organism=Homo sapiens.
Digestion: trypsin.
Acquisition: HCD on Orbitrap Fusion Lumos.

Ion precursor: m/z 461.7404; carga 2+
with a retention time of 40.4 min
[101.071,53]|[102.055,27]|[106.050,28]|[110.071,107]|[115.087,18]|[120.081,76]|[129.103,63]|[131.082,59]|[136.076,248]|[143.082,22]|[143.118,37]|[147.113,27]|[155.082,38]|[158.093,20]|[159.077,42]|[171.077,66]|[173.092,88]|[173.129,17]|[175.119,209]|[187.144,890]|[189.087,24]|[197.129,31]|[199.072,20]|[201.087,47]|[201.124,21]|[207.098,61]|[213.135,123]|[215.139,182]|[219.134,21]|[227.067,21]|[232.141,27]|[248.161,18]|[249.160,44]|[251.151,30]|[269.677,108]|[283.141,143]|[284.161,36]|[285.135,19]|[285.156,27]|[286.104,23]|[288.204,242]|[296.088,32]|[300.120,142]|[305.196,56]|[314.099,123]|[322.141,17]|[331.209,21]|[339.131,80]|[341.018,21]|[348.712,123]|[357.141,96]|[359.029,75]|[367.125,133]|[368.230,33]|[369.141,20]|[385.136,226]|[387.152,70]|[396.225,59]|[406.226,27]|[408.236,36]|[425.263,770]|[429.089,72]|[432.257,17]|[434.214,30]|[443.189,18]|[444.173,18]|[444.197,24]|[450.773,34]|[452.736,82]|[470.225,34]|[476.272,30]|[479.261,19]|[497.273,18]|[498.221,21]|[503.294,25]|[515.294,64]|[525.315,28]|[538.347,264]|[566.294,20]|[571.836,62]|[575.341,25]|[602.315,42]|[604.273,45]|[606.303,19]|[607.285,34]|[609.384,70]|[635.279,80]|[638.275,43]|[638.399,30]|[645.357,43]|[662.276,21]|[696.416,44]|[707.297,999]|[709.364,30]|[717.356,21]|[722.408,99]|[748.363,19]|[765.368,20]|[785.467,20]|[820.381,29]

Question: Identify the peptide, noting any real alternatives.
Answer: (pyro)-QDSAIHLR
How sure: 99%

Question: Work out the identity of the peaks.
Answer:
425.263 → y3
538.347 → y4
288.204 → y2
385.136 → b4
175.119 → y1
367.125 → b4-H2O
314.099 → b3
348.712 → y6++
269.677 → y4++
110.071 → H immonium
357.141 → a4
452.736 → precursor-H2O++
635.279 → b6
609.384 → y5
305.196 → y5++
101.071 → Q immonium
696.416 → y6
408.236 → y3-NH3
470.225 → a5
607.285 → a6
296.088 → b3-H2O
406.226 → y7++
286.104 → a3
227.067 → b2
498.221 → b5
158.093 → y1-NH3
199.072 → a2
748.363 → b7

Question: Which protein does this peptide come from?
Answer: Meteorin-like protein (METRNL, Q641Q3), residues 221 to 228.